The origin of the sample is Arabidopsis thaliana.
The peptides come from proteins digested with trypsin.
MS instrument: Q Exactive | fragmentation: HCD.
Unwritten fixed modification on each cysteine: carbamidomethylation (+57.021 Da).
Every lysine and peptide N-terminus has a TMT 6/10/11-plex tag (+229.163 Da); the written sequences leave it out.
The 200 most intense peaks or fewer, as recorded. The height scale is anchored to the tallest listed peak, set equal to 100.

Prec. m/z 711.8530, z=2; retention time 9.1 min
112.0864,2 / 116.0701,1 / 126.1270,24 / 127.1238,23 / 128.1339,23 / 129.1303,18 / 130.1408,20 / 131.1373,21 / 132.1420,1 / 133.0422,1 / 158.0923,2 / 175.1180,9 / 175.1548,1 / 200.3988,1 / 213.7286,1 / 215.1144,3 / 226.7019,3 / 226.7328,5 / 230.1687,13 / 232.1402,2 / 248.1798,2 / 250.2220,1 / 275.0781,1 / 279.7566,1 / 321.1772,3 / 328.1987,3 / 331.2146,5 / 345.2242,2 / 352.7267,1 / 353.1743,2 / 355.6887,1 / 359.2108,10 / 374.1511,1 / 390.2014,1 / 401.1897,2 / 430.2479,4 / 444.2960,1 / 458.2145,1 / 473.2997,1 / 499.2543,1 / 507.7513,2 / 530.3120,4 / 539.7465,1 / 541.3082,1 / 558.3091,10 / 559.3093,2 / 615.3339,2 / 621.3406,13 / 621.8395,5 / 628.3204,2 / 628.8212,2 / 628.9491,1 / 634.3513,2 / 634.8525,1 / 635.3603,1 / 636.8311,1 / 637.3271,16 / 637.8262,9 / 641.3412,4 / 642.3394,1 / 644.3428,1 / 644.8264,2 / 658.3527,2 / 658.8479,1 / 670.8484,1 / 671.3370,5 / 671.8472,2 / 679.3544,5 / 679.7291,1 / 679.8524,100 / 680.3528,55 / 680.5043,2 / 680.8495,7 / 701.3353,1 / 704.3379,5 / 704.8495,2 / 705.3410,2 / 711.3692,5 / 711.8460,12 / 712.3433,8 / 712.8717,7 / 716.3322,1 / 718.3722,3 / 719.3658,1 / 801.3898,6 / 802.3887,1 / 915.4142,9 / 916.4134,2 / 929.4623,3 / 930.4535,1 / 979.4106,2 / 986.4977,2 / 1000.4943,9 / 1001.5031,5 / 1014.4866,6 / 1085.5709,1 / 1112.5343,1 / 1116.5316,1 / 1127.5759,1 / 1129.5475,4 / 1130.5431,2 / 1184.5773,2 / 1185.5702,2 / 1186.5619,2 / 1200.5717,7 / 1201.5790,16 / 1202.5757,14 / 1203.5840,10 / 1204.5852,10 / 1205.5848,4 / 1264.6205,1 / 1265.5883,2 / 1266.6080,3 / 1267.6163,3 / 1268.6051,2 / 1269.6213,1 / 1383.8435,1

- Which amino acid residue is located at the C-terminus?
  R = arginine.

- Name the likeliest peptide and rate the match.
  * EAQM[Oxidation]CNVLGR, probability 99%

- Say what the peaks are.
  m/z 112.09: immonium R-NH3
m/z 126.13: reporter ion
m/z 127.12: reporter ion
m/z 128.13: reporter ion
m/z 129.13: reporter ion
m/z 130.14: reporter ion
m/z 131.14: reporter ion
m/z 132.14: reporter ion 13C
m/z 133.04: immonium C(cam)
m/z 158.09: y1-NH3
m/z 175.12: y1
m/z 215.11: y2-NH3
m/z 230.17: cleaved tag
m/z 232.14: y2
m/z 328.20: y3-NH3
m/z 331.21: a1
m/z 345.22: y3
m/z 359.21: b1
m/z 430.25: b2
m/z 444.30: y4
m/z 530.31: a3
m/z 541.31: y5-NH3
m/z 558.31: b3
m/z 559.31: b3 13C
m/z 641.34: b4-CH4SO
m/z 642.34: b4-CH4SO 13C
m/z 679.85: precursor-CH4SO++
m/z 680.35: precursor-CH4SO++ 13C
m/z 680.85: precursor-CH4SO++ 13C2
m/z 701.34: y6-NH3
m/z 711.85: precursor++
m/z 712.34: precursor++ 13C
m/z 718.37: y6
m/z 719.37: y6 13C
m/z 915.41: b6-CH4SO
m/z 916.41: b6-CH4SO 13C
m/z 929.46: y8-CH4SO
m/z 930.45: y8-CH4SO 13C
m/z 979.41: b6
m/z 1000.49: y9-CH4SO
m/z 1001.50: y9-CH4SO 13C
m/z 1014.49: b7-CH4SO
m/z 1127.58: b8-CH4SO
m/z 1184.58: b9-CH4SO
m/z 1185.57: b9-CH4SO 13C
m/z 1186.56: b9-CH4SO 13C2

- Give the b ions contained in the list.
  b1, b2, b3 and b6.

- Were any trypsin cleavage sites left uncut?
  No missed cleavages.